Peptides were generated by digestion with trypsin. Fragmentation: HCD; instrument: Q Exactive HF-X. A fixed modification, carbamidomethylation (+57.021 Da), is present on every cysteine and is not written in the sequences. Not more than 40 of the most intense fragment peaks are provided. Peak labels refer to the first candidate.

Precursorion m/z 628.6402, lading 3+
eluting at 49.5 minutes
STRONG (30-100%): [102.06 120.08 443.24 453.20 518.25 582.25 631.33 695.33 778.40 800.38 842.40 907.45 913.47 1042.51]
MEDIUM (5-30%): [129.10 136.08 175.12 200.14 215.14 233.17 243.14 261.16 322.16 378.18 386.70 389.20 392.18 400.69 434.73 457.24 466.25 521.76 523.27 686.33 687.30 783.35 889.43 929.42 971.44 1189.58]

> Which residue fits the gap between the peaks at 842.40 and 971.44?
That is a gap of 129.04, so it matches glutamate (E) (residue mass 129.04).

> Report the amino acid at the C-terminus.
Arginine, R.

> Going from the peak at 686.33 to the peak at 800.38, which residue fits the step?
The residue mass of asparagine (N) is 114.04, which matches the gap of 114.05.

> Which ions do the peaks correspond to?
800.38	b7+
582.25	y4+
120.08	immonium F
778.40	y6-CH4SO+
842.40	y6+
518.25	y4-CH4SO+
695.33	y5+
1042.51	b9+
631.33	y5-CH4SO+
913.47	b8+
453.20	y3+
102.06	immonium E
907.45	y7-CH4SO+
233.17	int(FI-CO)
971.44	y7+
243.14	int(IE)
215.14	b2+
389.20	y3-CH4SO+
175.12	y1+
400.69	b7++
686.33	b6+
1189.58	b10+
136.08	immonium Y
783.35	b7-NH3+
392.18	b7-NH3++
322.16	y2+
457.24	b8++
261.16	int(FI)
466.25	b4+
523.27	b5+
521.76	b9++

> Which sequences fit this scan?
LTNHGYNIEFIEMM[+15.9949]R
Confidence in the match: 85%
Runners-up: LTNHGYNIEFIEM[+15.9949]MR [10%]

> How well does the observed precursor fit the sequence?
From the calculated m/z, 628.6308, an error of +14.9 ppm follows.